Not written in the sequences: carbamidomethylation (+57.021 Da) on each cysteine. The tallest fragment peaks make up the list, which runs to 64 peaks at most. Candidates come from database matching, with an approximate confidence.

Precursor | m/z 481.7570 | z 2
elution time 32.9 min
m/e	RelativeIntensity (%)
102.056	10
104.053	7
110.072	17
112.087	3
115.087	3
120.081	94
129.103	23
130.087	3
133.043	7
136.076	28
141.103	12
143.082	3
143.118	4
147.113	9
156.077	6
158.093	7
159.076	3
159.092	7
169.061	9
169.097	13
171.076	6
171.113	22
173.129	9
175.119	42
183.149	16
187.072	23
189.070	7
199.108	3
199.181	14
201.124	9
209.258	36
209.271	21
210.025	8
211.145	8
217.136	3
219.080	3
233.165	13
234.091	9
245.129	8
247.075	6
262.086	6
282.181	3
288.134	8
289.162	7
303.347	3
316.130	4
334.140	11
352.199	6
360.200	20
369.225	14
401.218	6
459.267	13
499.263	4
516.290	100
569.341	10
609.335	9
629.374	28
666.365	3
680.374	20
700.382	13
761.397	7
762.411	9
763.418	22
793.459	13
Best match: EGFIGVANR
Confidence: firm, 99%
Runners-up: none in contention
Calculated monoisotopic mass: 961.4981 Da
Mass error: +1.4 ppm
Matched intensity: 46%
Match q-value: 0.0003
Neutral mass: 961.499 Da
Residues whose order the peaks leave open: E1-G2
Interpreted peaks: {"516.290": "y(5)", "120.081": "Imm-F", "175.119": "y(1)", "629.374": "y(6)", "187.072": "b(2)", "171.113": "int IG", "360.200": "y(3)", "459.267": "y(4)", "334.140": "b(3)", "102.056": "a(1)", "169.061": "b(2)-H2O", "158.093": "y(1)-NH3", "289.162": "y(2)", "316.130": "b(3)-H2O", "143.118": "int IG-CO", "499.263": "y(5)-NH3", "112.087": "Imm-R-NH3", "159.076": "a(2)"}

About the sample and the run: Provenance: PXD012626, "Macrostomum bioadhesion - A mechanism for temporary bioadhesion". Species of origin: Macrostomum lignano. The enzyme used for digestion was trypsin. The measurements used Q Exactive as the mass spectrometer and HCD for fragmentation.